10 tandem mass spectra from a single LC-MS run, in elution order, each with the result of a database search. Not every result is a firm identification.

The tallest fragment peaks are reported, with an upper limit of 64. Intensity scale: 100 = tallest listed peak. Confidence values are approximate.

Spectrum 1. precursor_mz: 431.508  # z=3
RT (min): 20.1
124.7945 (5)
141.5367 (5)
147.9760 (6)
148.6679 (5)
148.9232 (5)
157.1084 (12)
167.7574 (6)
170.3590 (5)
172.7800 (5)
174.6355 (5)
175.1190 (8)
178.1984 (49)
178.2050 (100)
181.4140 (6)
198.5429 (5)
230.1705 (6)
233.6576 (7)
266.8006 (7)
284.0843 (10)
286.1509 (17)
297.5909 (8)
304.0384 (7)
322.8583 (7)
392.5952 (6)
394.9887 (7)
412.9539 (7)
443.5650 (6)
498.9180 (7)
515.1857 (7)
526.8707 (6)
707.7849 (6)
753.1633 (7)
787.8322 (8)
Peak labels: -
Rank 1: no reliable match

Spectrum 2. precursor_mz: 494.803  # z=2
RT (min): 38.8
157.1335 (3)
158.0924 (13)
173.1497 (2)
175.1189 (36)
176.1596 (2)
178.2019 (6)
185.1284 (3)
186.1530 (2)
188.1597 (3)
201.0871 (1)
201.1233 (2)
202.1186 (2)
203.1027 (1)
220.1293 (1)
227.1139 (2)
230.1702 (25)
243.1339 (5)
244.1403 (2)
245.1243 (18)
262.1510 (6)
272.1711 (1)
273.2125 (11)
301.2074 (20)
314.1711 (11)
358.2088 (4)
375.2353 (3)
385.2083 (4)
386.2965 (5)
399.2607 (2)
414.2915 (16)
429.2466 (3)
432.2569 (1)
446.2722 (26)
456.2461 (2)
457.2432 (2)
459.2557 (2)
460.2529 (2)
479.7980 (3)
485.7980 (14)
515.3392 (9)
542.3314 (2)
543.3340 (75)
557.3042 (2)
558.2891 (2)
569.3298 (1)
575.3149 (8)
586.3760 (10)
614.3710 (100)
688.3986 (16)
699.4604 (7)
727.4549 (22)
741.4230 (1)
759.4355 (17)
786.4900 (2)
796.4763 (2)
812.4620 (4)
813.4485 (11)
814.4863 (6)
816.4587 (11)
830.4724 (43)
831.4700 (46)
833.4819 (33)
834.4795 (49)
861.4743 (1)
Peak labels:
- y1 +R, 175.1189
- y2 +S, 262.1510
- y3 +I, 375.2353
- y4 +A, 446.2722
- y5 +E, 575.3149
- y6 +L, 688.3986
- b1 +(+229.16)-A, 301.2074
- b2 +L, 414.2915
- b3 +E, 543.3340
- b4 +A, 614.3710
- b5 +I, 727.4549
- b6 +S, 814.4863
- y1-17, 158.0924
- y2-18, 244.1403
- y2-17, 245.1243
- y3-17, 358.2088
- y4-17, 429.2466
- y5-18, 557.3042
- y5-17, 558.2891
- b6-18, 796.4763
- a1, 273.2125
- a2, 386.2965
- a3, 515.3392
- a4, 586.3760
- a5, 699.4604
- a6, 786.4900
- parent-18^2, 485.7980
- AI-28 internal, 157.1335
- AI internal, 185.1284
- EA internal, 201.0871
- IS internal, 201.1233
- LE internal, 243.1339
- LEA internal, 314.1711
- tag ion, 230.1702
Rank 1: (+229.16)-ALEAISR
Confidence: very strong, 99%
PTMs: a TMT 6/10/11-plex tag on the N-terminus; Molecular formula: C40[13C]4H78N11[15N]O13

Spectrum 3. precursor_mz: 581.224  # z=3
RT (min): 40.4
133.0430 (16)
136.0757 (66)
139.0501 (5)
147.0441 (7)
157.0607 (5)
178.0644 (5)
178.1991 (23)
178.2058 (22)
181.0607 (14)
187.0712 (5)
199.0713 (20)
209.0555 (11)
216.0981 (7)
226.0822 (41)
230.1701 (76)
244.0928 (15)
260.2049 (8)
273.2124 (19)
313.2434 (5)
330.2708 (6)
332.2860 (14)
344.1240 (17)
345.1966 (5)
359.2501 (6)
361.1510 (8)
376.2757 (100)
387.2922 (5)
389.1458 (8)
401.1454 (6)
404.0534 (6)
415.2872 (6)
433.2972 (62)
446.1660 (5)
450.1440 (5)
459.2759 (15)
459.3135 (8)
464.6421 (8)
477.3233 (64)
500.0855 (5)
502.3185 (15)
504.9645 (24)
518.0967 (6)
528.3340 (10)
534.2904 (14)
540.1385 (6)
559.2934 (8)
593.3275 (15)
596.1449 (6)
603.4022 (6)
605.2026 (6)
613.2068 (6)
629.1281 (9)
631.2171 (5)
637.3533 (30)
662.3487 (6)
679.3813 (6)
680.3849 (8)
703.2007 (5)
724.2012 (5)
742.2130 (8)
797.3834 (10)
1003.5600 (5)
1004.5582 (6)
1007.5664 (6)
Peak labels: -
Rank 1: no confident match

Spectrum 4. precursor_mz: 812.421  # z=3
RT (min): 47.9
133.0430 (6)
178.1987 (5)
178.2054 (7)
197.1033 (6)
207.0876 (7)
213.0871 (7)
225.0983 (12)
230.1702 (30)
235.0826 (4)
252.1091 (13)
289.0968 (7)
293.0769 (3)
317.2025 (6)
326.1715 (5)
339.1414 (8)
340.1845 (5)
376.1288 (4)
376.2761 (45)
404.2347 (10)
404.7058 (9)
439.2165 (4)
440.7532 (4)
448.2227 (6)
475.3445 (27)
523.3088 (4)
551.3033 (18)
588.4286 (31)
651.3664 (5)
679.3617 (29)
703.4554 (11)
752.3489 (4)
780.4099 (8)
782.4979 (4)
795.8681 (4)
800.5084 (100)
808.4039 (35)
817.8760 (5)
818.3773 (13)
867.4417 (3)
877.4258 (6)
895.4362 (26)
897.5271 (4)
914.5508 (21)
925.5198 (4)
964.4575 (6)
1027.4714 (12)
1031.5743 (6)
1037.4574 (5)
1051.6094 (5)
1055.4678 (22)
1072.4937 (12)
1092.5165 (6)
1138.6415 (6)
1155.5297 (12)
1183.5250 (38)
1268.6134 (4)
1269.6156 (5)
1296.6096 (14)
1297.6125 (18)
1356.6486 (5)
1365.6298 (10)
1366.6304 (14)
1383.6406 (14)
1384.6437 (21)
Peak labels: -
Rank 1: no reliable match

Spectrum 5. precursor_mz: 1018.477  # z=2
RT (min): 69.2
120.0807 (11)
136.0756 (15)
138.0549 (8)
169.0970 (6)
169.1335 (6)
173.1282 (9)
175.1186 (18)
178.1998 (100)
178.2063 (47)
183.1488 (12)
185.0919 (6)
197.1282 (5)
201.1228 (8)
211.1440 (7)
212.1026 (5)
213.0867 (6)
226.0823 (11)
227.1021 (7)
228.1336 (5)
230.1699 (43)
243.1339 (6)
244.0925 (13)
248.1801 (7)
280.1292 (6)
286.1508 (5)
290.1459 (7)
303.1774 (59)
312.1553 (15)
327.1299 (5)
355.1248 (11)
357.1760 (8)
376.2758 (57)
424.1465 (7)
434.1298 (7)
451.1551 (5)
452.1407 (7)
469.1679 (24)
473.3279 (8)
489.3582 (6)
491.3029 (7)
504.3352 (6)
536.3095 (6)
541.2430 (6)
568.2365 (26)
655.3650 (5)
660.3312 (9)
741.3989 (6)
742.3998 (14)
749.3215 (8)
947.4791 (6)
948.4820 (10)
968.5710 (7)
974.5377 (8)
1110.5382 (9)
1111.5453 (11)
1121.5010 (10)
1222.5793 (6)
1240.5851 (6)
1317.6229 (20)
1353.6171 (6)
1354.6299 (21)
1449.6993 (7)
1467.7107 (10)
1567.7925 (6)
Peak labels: -
Rank 1: no confident match

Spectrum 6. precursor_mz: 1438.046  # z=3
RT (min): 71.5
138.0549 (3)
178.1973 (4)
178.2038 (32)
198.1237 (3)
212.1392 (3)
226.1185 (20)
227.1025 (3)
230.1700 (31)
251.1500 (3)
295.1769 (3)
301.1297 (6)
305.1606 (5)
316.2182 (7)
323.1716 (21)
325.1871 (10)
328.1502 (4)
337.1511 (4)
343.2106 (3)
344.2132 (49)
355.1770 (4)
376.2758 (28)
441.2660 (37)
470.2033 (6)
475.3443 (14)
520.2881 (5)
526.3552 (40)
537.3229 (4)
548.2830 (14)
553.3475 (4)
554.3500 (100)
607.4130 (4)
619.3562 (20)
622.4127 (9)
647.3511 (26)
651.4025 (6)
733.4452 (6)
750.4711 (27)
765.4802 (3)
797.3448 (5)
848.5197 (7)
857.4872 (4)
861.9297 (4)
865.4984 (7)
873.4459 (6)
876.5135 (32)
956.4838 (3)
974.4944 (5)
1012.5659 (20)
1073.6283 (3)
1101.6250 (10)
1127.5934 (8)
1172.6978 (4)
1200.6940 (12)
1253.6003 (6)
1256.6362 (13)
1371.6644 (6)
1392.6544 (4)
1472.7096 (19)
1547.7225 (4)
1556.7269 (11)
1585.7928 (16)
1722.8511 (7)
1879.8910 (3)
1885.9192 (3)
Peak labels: -
Rank 1: unidentified

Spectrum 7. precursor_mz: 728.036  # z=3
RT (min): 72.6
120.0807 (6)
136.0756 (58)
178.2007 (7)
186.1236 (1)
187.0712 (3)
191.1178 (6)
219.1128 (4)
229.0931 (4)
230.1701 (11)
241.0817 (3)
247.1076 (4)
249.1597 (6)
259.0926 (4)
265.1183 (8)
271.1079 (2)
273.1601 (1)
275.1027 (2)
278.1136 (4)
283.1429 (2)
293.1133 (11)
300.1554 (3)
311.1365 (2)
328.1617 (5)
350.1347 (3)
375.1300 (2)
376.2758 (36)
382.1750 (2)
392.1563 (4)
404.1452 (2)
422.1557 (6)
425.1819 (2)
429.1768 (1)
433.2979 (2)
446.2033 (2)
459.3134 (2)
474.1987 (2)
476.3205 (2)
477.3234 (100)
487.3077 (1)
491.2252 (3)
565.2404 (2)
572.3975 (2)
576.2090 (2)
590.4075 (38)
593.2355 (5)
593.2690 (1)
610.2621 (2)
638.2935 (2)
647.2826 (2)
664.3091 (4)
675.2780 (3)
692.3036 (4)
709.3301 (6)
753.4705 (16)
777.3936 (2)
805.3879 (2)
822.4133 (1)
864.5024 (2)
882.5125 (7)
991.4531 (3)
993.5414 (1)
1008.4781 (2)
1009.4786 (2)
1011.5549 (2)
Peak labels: -
Rank 1: not identified

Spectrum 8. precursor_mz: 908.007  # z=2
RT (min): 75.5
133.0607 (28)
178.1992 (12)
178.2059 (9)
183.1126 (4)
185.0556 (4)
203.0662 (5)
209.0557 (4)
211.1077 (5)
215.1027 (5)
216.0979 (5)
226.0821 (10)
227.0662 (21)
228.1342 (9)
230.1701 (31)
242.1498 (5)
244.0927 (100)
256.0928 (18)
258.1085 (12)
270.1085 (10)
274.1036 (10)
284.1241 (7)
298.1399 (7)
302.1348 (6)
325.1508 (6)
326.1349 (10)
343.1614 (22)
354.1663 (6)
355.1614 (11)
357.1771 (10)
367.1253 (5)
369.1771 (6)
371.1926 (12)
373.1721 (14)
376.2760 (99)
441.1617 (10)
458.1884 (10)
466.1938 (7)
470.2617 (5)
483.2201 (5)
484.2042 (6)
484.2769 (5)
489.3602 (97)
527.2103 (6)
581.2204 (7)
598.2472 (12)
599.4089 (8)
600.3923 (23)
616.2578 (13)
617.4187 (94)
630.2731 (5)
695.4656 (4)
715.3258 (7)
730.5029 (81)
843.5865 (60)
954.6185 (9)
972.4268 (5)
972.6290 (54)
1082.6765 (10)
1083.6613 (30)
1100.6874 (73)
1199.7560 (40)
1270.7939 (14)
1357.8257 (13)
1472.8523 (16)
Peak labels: -
Rank 1: no reliable match

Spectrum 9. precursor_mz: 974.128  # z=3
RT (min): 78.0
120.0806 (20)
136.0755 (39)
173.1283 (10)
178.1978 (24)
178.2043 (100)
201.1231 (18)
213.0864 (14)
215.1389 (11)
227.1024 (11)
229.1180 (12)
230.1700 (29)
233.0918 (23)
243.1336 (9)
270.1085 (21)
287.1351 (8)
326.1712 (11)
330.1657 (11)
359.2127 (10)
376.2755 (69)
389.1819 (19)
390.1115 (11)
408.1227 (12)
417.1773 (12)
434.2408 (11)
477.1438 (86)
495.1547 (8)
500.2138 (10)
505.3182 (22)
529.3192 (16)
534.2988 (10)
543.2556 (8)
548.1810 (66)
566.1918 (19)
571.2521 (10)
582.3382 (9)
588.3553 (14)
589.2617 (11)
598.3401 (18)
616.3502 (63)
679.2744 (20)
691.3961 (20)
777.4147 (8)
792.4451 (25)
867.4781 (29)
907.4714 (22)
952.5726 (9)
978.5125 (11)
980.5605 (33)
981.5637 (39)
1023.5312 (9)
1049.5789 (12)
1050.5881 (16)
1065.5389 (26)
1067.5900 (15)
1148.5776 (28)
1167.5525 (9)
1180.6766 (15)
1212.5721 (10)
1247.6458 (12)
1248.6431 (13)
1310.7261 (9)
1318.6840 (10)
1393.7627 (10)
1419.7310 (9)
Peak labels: -
Rank 1: no peptide assigned

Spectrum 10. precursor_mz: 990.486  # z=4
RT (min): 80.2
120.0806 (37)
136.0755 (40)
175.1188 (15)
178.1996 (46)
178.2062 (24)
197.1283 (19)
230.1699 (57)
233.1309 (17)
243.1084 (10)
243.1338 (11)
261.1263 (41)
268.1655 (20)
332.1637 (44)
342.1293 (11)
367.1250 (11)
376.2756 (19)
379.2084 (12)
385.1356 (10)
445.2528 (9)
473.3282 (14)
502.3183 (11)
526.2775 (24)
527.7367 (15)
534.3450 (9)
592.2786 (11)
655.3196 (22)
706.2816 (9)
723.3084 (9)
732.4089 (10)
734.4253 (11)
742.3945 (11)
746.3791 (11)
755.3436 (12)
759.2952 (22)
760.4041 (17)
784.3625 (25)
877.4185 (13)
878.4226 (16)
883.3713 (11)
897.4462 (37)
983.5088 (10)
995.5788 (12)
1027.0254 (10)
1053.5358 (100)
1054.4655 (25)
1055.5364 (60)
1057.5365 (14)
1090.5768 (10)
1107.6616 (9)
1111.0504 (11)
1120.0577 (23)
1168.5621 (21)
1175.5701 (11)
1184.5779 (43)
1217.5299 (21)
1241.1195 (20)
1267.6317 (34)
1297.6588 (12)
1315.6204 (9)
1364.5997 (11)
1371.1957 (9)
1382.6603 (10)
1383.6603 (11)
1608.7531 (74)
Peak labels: -
Rank 1: no confident match

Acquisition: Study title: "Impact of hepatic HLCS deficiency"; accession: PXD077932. The sample is from Mus musculus. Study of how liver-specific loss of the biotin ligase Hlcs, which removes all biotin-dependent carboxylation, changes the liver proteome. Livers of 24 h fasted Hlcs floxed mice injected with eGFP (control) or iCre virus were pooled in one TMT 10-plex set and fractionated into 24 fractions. Sample conditions: run type: fraction series; material: liver; genotype: Hlcs floxed; time: 24 h fasted; tmt mix: eGFP-injected control and iCre-injected Hlcs liver knockout; fraction: 14. For digestion, trypsin was used. Fragmentation was carried out by HCD, with Orbitrap Fusion Lumos as the instrument.